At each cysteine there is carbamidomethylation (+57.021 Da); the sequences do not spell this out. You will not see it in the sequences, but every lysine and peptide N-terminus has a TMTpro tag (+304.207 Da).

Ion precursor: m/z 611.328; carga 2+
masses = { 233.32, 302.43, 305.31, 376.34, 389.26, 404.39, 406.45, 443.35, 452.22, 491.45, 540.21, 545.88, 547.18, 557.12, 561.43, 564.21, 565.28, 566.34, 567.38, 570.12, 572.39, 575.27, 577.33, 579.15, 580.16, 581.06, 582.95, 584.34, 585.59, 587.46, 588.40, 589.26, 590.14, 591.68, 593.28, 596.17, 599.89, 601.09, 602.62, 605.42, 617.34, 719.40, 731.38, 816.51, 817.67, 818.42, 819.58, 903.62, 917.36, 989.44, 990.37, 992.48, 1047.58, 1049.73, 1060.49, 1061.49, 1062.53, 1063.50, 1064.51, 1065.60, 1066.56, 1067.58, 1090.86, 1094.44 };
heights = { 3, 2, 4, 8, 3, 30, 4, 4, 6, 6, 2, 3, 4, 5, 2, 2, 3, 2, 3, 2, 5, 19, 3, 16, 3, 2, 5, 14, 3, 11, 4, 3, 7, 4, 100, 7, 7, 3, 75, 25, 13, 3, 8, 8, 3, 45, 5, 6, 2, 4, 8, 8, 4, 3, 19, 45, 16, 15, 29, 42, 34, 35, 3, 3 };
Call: VSNPNSSGR
Confidence: very high
Competing matches: -
Mods: only the fixed ones
Molecular formula: C43[13C]7H85N15[15N]2O18
Theoretical neutral mass: 1220.6434 Da
Matched intensity: 33%
Bonds covered: 6 of 8
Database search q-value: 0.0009
Protein's organism: Homo sapiens
Observed mass: 1220.641 Da
Order not shown by the fragments: P4-N5, S7-G8
Labelled peaks: y6 = 617.34 | y7 = 731.38 | y8 = 818.42 | b1 = 404.39 | b2 = 491.45 | b3 = 605.42 | b5 = 816.51 | b6 = 903.62 | b8 = 1047.58 | y4-NH3 = 389.26 | b3-H2O = 587.46 | a1 = 376.34 | a3 = 577.33 | parent-H2O 2+ = 602.62 | b5 M+1 = 817.67 | y8 M+1 = 819.58

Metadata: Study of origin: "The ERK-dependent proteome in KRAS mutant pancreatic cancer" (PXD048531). Taxon: Homo sapiens. Sample details: material: cultured cells; health: pancreatic ductal adenocarcinoma (KRAS mutant); extract: total peptides (global proteome); multiplexed conditions: SCH772984 1 uM vs vehicle (DMSO), 1 h and 24 h; fraction: 15. Proteins were proteolysed with trypsin. Precursors were fragmented using CID; instrument: Orbitrap Fusion Lumos. Fragment tolerance: 0.5 m/z.